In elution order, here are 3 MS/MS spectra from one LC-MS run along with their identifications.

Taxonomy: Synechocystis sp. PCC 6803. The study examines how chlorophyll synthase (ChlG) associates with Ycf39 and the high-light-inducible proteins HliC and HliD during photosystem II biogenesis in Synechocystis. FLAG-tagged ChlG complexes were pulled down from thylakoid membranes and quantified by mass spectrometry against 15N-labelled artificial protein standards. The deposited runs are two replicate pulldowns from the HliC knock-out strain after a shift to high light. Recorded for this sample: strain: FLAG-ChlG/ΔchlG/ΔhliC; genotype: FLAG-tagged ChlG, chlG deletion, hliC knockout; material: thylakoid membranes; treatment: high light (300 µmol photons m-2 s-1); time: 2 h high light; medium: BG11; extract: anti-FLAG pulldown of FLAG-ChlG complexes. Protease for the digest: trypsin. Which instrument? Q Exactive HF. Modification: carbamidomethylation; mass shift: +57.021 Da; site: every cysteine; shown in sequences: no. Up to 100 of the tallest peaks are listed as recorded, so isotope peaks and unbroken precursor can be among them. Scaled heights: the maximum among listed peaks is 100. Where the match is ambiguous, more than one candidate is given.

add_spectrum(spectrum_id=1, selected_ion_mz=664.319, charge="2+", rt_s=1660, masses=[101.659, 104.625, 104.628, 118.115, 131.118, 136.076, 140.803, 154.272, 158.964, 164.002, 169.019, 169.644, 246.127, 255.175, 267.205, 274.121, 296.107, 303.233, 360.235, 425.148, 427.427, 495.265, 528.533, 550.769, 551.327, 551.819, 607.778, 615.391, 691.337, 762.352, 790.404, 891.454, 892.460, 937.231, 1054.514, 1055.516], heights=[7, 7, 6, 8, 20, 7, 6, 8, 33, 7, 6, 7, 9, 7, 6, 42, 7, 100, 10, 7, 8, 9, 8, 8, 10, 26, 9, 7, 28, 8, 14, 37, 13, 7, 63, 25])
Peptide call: ICYTVTDDGRK
P(correct): 99%
PTMs: only the fixed ones
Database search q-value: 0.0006
From protein: Large ribosomal subunit protein uL24 (rplX, P73309)
Species: Synechocystis sp.
Interpreted peaks:
y9+: 1054.514
b2+: 274.121
y8+: 891.454
y6+: 691.337
y9+ 13C: 1055.516
y7+: 790.404
y8+ 13C: 892.460
y3+: 360.235
y10++: 607.778
a2+: 246.127
imm(Y): 136.076
int(CYT): 425.148

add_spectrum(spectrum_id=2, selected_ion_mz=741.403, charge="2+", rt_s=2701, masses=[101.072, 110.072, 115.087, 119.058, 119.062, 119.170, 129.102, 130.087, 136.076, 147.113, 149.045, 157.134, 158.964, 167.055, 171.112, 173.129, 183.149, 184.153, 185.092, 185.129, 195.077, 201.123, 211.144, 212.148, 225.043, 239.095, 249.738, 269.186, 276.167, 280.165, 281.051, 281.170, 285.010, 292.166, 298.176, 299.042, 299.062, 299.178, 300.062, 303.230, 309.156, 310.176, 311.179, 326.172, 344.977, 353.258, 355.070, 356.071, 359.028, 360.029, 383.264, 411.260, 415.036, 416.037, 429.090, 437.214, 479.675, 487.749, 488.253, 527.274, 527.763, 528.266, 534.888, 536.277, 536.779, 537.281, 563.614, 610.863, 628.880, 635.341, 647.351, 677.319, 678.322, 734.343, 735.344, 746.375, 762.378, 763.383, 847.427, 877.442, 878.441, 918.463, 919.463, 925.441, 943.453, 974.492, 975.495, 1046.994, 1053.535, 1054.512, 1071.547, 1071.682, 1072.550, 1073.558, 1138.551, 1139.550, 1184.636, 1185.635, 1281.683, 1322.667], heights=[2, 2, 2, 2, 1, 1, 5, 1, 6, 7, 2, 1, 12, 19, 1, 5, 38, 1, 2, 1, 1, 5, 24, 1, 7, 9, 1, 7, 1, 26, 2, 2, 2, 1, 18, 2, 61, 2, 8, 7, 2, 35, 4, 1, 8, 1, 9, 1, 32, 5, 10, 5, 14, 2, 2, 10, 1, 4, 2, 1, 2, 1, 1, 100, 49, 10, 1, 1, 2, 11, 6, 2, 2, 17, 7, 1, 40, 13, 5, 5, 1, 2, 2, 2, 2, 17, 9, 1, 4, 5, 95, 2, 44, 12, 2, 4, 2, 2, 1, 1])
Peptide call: LSPLPPNQPIDYK
P(correct): 99%
PTMs: none
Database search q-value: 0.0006
From protein: Small ribosomal subunit protein bS18 (rpsR, P48946)
Species: Synechocystis sp.
Interpreted peaks:
y9++: 536.277
y9+: 1071.547
y9++ 13C: 536.779
y9+ 13C: 1072.550
int(PL-CO): 183.149
y2+: 310.176
b3-H2O+: 280.165
int(PL): 211.144
b3+: 298.176
y8+: 974.492
y9+ 13C2: 1073.558
y5+: 635.341
a4+: 383.264
int(PPNQ): 437.214
y9++ 13C2: 537.281
y8+ 13C: 975.495
y1+: 147.113
imm(Y): 136.076
int(PLPPNQ): 647.351
b4+: 411.260
y7+: 877.442
y1-H2O+: 129.102
a2+: 173.129
b2+: 201.123
y9-NH3+: 1054.512
y2+ 13C: 311.179
y8++: 487.749
y9-H2O+: 1053.535
b3-H2O+ 13C: 281.170
int(SP): 185.092
y10+ 13C: 1185.635
y10+: 1184.636
y8++ 13C: 488.253
b3+ 13C: 299.178
y9-NH3++: 527.763
imm(Q): 101.072
int(PPN): 309.156
y6-NH3+: 746.375
y11+: 1281.683
y9-H2O++: 527.274
y7+ 13C: 878.441
int(PL-CO) 13C: 184.153
y2-H2O+: 292.166
y9-NH3++ 13C: 528.266
int(PID): 326.172
y1-NH3+: 130.087
int(PL) 13C: 212.148

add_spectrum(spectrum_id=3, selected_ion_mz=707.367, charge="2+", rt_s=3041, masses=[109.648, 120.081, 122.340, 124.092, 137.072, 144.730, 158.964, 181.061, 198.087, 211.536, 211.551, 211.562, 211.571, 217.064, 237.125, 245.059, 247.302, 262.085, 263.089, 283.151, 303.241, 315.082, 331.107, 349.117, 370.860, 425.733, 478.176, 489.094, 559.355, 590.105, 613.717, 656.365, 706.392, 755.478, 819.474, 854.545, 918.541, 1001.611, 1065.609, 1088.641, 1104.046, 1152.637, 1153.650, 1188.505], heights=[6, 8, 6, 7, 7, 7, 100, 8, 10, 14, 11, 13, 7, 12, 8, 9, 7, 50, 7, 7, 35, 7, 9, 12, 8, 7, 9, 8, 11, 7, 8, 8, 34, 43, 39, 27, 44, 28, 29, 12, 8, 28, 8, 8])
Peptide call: M(+15.99)NSFVLM(+15.99)ATVIR
P(correct): 90%
PTMs: oxidation on M1 and oxidation on M7
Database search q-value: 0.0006
From protein: Thylakoid-associated single-stranded DNA-binding protein slr1034 (slr1034, P73145)
Species: Synechocystis sp.
Interpreted peaks:
b2+: 262.085
y8+: 918.541
y7-CH4SO+: 755.478
y7+: 819.474
y9+: 1065.609
y9-CH4SO+: 1001.611
y10+: 1152.637
y8-CH4SO+: 854.545
b3+: 349.117
y10-CH4SO+: 1088.641
y5+: 559.355
b2-CH4SO+: 198.087
b2-NH3+: 245.059
b4-H2O+: 478.176
b3-H2O+: 331.107
imm(F): 120.081
y10+ 13C: 1153.650
b2+ 13C: 263.089